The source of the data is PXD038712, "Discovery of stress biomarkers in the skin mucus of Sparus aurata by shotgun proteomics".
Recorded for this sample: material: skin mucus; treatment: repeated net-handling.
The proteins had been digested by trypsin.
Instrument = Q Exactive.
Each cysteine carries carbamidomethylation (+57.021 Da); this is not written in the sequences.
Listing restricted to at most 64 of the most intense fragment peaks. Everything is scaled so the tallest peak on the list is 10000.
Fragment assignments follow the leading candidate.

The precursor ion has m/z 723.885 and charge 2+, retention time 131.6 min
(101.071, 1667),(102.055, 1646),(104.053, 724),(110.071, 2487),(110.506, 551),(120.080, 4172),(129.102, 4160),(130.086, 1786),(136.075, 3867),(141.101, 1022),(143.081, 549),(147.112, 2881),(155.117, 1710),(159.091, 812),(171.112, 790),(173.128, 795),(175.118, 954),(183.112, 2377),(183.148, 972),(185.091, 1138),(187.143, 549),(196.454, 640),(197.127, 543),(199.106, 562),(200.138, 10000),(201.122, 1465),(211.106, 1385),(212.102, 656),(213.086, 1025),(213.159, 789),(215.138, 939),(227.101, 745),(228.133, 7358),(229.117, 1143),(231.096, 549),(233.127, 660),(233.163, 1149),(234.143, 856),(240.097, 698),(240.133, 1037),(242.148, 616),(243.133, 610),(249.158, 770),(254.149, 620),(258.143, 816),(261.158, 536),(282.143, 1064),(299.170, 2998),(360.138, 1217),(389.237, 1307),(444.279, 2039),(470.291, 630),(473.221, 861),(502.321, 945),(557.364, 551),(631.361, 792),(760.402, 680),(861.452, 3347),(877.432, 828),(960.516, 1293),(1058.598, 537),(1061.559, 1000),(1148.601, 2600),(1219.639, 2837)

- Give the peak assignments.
  102.055 is immonium E | 129.102 is y1-H2O | 130.086 is y1-NH3 | 147.112 is y1 | 173.128 is TV-CO internal | 183.112 is TV-H2O internal | 200.138 is a2 | 201.122 is TV internal | 211.106 is b2-NH3 | 213.086 is TE-H2O internal | 215.138 is EI-CO internal | 228.133 is b2 | 231.096 is TE internal | 243.133 is EI internal | 258.143 is y2-H2O | 282.143 is b3-NH3 | 299.170 is b3 | 360.138 is TEE internal | 389.237 is y3 | 473.221 is TEEI internal | 502.321 is y4 | 631.361 is y5 | 760.402 is y6 | 861.452 is y7 | 960.516 is y8 | 1061.559 is y9 | 1148.601 is y10 | 1219.639 is y11

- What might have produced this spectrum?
  NLASTVTEEILEK [99%]

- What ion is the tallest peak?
  mz=200.138; ion=a2; description=the first 2 residues (NL), charge 1+, minus CO

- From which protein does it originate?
  Synaptotagmin binding, cytoplasmic RNA interacting protein, like (SYNCRIP, A0A671YXQ6), residues 371 to 383.

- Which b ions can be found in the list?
  b2 and b3.

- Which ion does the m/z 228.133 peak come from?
  The ion observed at m/z 228.133 is b2. It represents the first 2 residues (NL), charge 1+.